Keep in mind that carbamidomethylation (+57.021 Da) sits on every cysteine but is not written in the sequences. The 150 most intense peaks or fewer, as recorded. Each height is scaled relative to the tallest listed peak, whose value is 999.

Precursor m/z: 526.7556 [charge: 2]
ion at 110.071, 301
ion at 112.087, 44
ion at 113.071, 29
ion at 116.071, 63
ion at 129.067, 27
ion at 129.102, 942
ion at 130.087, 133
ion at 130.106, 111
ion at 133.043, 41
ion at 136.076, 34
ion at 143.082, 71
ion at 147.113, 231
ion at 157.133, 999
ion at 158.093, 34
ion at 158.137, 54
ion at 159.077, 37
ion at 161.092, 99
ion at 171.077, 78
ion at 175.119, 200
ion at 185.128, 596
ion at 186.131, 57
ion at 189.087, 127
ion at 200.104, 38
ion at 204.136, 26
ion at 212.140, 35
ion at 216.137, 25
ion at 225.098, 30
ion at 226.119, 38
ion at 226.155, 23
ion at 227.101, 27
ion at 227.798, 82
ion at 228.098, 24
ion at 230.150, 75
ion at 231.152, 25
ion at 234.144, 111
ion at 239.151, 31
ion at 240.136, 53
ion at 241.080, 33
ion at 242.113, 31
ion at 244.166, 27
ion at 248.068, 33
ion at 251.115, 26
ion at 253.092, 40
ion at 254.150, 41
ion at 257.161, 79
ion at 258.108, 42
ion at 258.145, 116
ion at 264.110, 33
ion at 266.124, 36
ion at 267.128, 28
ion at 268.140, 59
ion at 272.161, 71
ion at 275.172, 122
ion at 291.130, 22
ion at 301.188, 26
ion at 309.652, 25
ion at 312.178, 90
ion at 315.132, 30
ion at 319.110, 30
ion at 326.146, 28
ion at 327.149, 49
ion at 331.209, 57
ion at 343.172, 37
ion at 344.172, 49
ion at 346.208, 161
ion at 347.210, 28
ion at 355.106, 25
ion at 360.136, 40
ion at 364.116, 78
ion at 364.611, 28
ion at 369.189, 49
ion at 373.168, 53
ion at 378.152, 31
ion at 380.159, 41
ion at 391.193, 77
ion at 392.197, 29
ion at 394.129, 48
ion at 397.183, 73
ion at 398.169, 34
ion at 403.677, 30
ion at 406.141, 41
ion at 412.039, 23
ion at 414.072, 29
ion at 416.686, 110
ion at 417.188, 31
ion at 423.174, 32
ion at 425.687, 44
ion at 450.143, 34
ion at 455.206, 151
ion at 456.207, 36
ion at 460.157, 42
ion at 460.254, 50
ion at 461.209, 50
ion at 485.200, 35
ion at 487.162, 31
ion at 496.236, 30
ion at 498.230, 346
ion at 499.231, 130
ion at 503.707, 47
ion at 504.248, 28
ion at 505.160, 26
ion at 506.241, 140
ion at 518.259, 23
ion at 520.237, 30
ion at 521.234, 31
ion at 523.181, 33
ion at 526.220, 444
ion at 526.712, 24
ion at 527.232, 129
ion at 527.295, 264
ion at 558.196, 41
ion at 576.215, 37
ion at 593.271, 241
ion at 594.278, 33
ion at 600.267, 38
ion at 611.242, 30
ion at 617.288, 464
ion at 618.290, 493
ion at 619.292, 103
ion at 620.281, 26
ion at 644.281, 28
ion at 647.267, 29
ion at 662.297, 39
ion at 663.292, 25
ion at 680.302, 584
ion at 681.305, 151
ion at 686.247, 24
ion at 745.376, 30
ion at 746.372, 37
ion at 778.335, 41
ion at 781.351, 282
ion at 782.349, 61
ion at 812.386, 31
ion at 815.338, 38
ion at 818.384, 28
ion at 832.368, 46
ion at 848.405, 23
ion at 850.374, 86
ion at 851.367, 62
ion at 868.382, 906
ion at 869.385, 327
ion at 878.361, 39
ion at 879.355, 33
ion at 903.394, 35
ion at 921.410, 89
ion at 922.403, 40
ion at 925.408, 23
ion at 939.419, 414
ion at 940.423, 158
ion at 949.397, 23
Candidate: LASTSSCAQK [0.99]
Mods: only the fixed ones
Formula: C41H73N13O17S
Matched intensity: 54%
Bonds covered: 9 of 9
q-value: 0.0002
Protein match: Transforming acidic coiled-coil-containing protein 1 (Tacc1, Q6Y685)
Residues: 506-515
Precursor neutral mass: 1051.497 Da
Residues the ladder does not order: none
Interpreted peaks:
  147.113 y1
  275.172 y2
  346.208 y3
  506.241 y4
  593.271 y5
  680.302 y6
  781.351 y7
  868.382 y8
  939.419 y9
  185.128 b2
  272.161 b3
  778.335 b8
  129.102 y1-H2O
  130.087 y1-NH3
  257.161 y2-H2O
  258.145 y2-NH3
  662.297 y6-H2O
  850.374 y8-H2O
  425.687 y8-H2O++
  921.410 y9-H2O
  461.209 y9-H2O++
  254.150 b3-H2O
  157.133 a2
  244.166 a3
  159.077 internal AS
  161.092 internal ST-CO
  171.077 internal ST-H2O
  189.087 internal ST
  200.104 internal AQ
  248.068 internal SC
  360.136 internal CAQ
  406.141 internal SSCA
  133.043 imm(C(cam))
  130.106 y1-H2O 13C
  158.137 a2 13C
  186.131 b2 13C
  347.210 y3 13C
  594.278 y5 13C
  681.305 y6 13C
  782.349 y7 13C
  869.385 y8 13C
  940.423 y9 13C

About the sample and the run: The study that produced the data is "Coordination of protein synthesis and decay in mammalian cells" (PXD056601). Derived from Mus musculus. Digest: trypsin. Instrument: Orbitrap Exploris 480 (fragmentation by HCD).